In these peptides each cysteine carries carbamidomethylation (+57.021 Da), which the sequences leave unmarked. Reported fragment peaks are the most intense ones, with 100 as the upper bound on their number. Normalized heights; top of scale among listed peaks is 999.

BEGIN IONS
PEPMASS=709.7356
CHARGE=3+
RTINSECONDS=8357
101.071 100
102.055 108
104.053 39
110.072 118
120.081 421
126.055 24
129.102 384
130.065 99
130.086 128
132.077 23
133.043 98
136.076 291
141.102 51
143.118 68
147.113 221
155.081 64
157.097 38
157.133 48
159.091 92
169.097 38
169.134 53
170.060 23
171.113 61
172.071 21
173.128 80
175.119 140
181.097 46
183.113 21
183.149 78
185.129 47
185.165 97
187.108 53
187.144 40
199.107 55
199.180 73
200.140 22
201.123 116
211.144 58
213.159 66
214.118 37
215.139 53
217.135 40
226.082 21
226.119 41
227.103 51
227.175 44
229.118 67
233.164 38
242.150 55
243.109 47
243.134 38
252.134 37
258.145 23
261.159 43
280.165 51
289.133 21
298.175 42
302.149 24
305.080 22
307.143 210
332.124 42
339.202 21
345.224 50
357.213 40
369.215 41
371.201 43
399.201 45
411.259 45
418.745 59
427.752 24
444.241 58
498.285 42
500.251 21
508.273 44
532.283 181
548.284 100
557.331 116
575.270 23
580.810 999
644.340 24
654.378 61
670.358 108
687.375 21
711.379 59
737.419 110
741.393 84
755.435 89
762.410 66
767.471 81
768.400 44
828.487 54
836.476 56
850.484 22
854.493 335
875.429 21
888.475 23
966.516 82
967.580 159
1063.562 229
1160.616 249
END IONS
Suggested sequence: SLKDLPTVLPPGFTIGAICK
Estimated probability: 99%
Elemental formula: C98H163N23O27S; Monoisotopic mass: 2126.1809 Da; Cleavages seen: 13 of 19; Protein match: Porphobilinogen deaminase (HMBS, P08397); Neutral mass: 2126.185 Da; Order not shown by the fragments: S1-L2, K3-D4, G12-F13, T14-I15, G16-I18
Matched peaks: 120.081 -> immonium F | 129.102 -> y1-H2O | 130.086 -> y1-NH3 | 133.043 -> immonium C(cam) | 143.118 -> int IG-CO | 147.113 -> y1 | 155.081 -> int PG | 157.133 -> int AI-CO | 171.113 -> int IG | 173.128 -> a2 | 181.097 -> int PT-H2O | 183.113 -> b2-H2O | 183.149 -> int LP-CO | 185.129 -> int AI | 185.165 -> int VL-CO | 187.144 -> int TI-CO | 199.107 -> int PT | 201.123 -> b2 | 211.144 -> int LP | 213.159 -> int VL | 215.139 -> int TI | 229.118 -> int DL | 242.150 -> int IGA | 252.134 -> int PPG | 280.165 -> int PTV-H2O | 289.133 -> y2-H2O | 298.175 -> int PTV | 302.149 -> int PGF | 307.143 -> y2 | 357.213 -> int LKD | 369.215 -> b7-H2O++ | 399.201 -> int PPGF | 411.259 -> int LPTV | 418.745 -> b8-H2O++ | 427.752 -> b8++ | 444.241 -> b4 | 500.251 -> int PPGFT | 532.283 -> y10++ | 548.284 -> y5 | 557.331 -> b5 | 580.810 -> y11++ | 644.340 -> y6-NH3 | 654.378 -> b6 | 737.419 -> y14++ | 755.435 -> b7 | 762.410 -> y7 | 836.476 -> b8-H2O | 854.493 -> b8 | 966.516 -> y9 | 967.580 -> b9 | 1063.562 -> y10 | 1160.616 -> y11

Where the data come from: Organism: Homo sapiens. Sample details: strain: primary erythroid progenitor (CFU-E) cells; material: whole cell lysate; clinical group: healthy donor; treatment: unstimulated, growth factor deprived; method: label-free LC-MS/MS, Q Exactive. The spectra were recorded with HCD fragmentation.